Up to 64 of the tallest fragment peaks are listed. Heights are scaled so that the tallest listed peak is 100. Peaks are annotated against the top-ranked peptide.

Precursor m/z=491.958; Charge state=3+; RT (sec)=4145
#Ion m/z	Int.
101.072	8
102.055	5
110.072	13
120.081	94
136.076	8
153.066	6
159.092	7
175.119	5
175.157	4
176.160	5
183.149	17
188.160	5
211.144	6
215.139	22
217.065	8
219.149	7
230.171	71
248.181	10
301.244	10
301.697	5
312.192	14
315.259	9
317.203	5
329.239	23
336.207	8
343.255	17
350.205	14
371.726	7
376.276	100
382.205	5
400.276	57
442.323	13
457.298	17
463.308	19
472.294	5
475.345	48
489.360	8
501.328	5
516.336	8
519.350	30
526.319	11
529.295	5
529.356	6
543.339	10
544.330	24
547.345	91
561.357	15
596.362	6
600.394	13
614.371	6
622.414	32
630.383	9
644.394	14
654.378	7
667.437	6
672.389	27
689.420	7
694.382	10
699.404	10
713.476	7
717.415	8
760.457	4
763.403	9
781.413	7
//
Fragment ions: 120.081 -> imm(F); 230.171 -> tag ion; 315.259 -> a1; 343.255 -> b1; 376.276 -> y1; 400.276 -> b2; 475.345 -> y2; 519.350 -> a3; 547.345 -> b3; 622.414 -> y3; 630.383 -> b4-CH4SO; 694.382 -> b4; 717.415 -> b5-CH4SO; 763.403 -> b5-H2O; 781.413 -> b5
Candidate: [TMT6plex]-LGFM[Oxidation]SAFVK[TMT6plex]
Chance of being right: 99%
Lower-ranked matches: none
Molecular formula: C64[13C]8H114N12[15N]2O16S
Calculated mass: 1472.8467 Da
Matched intensity: 55%
Cleavages seen: 8 of 8
Precursor neutral mass: 1472.852 Da
Residues whose order the peaks leave open: none

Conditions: The sample was sourced from Mus musculus. Recorded for this sample: material: skeletal muscle. enzyme=trypsin. Mass spectrometer: Q Exactive HF.